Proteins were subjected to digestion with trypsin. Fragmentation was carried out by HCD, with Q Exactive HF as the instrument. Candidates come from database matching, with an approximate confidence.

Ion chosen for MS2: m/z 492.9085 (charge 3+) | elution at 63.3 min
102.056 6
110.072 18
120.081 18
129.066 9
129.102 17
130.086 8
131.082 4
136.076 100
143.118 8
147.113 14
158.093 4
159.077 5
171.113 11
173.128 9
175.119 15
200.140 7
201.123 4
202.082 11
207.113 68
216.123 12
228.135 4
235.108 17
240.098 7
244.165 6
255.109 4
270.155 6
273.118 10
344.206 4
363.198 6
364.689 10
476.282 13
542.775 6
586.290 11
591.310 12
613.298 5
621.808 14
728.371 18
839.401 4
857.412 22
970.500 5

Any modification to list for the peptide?
No reportable modification.

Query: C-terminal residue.
R = arginine.

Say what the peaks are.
{"102.056": "imm E", "110.072": "imm H", "131.082": "internal-AS-CO", "136.076": "imm Y", "158.093": "y_1-NH3", "159.077": "internal-AS", "173.128": "internal-IS-CO", "175.119": "y_1", "200.140": "internal-NI-CO", "201.123": "internal-IS", "202.082": "internal-SN", "207.113": "a_2", "228.135": "internal-NI", "235.108": "b_2", "255.109": "internal-ASN-H2O", "273.118": "internal-ASN", "363.198": "y_3", "364.689": "y_6++", "476.282": "y_4", "542.775": "y_9++", "586.290": "y_10++", "591.310": "y_5", "613.298": "y_11-NH3++", "621.808": "y_11++", "728.371": "y_6", "839.401": "y_7-H2O", "857.412": "y_7", "970.500": "y_8"}

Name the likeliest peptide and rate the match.
AYASNIEHDISTR (99%)

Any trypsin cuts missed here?
It has none.

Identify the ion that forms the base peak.
The m/z 136.076 peak is imm Y, meaning the immonium ion of tyrosine.

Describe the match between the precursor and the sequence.
Calculated m/z: 492.9074; error: +2.2 ppm.